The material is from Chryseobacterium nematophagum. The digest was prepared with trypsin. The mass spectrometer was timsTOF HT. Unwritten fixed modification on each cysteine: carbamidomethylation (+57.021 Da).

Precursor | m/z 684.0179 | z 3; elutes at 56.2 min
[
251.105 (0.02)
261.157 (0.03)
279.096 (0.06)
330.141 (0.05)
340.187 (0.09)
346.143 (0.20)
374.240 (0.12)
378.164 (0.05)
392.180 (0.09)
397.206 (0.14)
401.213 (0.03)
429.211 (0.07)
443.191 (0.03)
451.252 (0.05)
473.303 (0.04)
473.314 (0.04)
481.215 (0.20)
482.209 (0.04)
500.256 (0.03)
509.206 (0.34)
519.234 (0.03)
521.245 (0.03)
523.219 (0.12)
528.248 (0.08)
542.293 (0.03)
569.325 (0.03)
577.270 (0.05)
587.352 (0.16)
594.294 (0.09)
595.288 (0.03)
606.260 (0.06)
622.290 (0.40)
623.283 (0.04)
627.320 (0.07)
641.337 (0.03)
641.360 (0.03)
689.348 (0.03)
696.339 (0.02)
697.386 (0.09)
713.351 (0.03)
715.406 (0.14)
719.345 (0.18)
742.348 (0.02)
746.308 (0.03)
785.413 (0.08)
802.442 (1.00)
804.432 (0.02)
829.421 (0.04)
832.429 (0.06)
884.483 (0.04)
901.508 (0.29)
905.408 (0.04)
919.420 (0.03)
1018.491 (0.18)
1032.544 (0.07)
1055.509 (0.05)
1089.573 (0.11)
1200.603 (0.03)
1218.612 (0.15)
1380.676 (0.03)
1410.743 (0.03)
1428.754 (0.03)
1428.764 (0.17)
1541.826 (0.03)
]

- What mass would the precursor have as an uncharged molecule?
  Take the m/z, subtract 1.00728, multiply what remains by 3, and you get 2049.032 Da.

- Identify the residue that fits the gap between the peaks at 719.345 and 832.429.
  Peak-to-peak difference 113.084; matches leucine or isoleucine (L/I), residue mass 113.084.

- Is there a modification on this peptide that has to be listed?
  Yes (deamidation on N3).

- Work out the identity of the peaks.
  * 261.157 = y2+ +NK
* 374.240 = y3+ +L
* 473.303 = y4+ +V
* 587.352 = y5+ +N
* 715.406 = y6+ +Q
* 802.442 = y7+ +S
* 901.508 = y8+ +V
* 451.252 = y8++
* 1032.544 = y9+ +M
* 1089.573 = y10+ +G
* 1218.612 = y11+ +E
* 1428.754 = y13+ +PI
* 1541.826 = y14+ +I
* 346.143 = b3+ +MVN[Deamidated]
* 509.206 = b4+ +Y
* 622.290 = b5+ +I
* 719.345 = b6+ +P
* 832.429 = b7+ +I
* 1018.491 = b9+ +EG
* 785.413 = y7-NH3+
* 884.483 = y8-NH3+
* 1200.603 = y11-H2O+
* 1410.743 = y13-H2O+
* 594.294 = a5+
* 804.432 = a7+
* 279.096 = int. N[Deamidated]Y
* 330.141 = int. SQN
* 340.187 = int. PIE
* 378.164 = int. VN[Deamidated]Y
* 392.180 = int. N[Deamidated]YI
* 397.206 = int. PIEG
* 429.211 = int. VSQN
* 528.248 = int. PIEGM
* 627.320 = int. PIEGMV

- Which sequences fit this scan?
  {"MVN[Deamidated]YIPIEGMVSQNVLNK": "95%"}

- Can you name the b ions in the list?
  b3, b4, b5, b6, b7 and b9.

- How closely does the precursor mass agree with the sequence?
  Theoretical m/z = 684.0164, thus error = +2.1 ppm.

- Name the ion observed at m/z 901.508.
  m/z 901.508: y8+, the last 8 residues (VSQNVLNK), charge 1+.